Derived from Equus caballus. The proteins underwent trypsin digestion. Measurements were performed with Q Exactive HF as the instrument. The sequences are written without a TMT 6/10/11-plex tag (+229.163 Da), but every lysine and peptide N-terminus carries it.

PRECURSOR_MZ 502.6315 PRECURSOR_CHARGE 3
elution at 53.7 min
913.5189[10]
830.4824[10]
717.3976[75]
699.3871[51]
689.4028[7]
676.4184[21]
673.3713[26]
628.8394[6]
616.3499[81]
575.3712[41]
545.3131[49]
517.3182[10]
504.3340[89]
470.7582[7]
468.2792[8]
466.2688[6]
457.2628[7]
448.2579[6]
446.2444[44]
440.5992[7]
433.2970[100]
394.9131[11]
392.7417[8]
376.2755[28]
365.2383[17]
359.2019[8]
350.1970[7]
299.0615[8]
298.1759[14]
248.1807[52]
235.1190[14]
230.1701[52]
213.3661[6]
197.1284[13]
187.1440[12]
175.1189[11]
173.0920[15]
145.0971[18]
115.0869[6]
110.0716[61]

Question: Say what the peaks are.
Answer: 376.2755 is y1 +K | 433.2970 is y2 +G | 504.3340 is y3 +A | 575.3712 is y4 +A | 676.4184 is y5 +T | 446.2444 is b2 +SE | 545.3131 is b3 +V | 616.3499 is b4 +A | 717.3976 is b5 +T | 830.4824 is b6 +L | 699.3871 is b5-H2O | 913.5189 is b7-H2O | 517.3182 is a3 | 689.4028 is a5 | 145.0971 is internal-AT-CO | 173.0920 is internal-AT | 230.1701 is whole tag

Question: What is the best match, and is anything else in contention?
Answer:
* SEVATLTAAGK (99%)

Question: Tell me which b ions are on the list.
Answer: b2, b3, b4, b5 and b6.

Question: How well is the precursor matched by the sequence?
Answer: Taking 502.6362 as the calculated m/z, the error equals -9.3 ppm.